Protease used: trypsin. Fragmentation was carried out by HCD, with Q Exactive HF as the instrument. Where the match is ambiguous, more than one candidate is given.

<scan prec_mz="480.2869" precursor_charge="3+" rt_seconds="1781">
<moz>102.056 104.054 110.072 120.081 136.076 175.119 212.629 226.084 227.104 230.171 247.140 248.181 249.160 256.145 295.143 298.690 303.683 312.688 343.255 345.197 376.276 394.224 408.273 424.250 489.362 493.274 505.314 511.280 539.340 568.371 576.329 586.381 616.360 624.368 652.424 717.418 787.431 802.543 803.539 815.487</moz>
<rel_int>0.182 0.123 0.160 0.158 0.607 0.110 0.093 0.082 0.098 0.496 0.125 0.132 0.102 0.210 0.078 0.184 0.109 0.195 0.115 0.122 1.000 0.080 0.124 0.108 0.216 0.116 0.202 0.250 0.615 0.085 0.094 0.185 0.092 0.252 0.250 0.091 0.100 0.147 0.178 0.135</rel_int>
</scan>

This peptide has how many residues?
The peptide is 8 residues long.

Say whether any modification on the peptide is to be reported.
Yes, the following: a TMT 6/10/11-plex tag on the N-terminus and a TMT 6/10/11-plex tag on K8.

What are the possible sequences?
1. [TMT6plex]-GHSLYLYK[TMT6plex], probability 0.99

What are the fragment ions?
- y1 +K[TMT6plex], 376.276
- y2 +Y, 539.340
- y3 +L, 652.424
- y4 +Y, 815.487
- b2 +[TMT6plex]-GH, 424.250
- b2^2, 212.629
- b3 +S, 511.280
- b3^2, 256.145
- b4 +L, 624.368
- b4^2, 312.688
- b5 +Y, 787.431
- b5^2, 394.224
- b3-H2O, 493.274
- b3-H2O^2, 247.140
- b4-H2O^2, 303.683
- immonium H, 110.072
- immonium Y, 136.076
- tag ion, 230.171

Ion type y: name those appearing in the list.
y1, y2, y3 and y4.

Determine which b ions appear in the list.
b2, b3, b4 and b5.

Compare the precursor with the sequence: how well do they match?
With a calculated m/z of 480.2868, the error comes to +0.2 ppm.

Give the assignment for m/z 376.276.
m/z 376.276 is assigned as y1, that is, the last residue (K), charge 1+.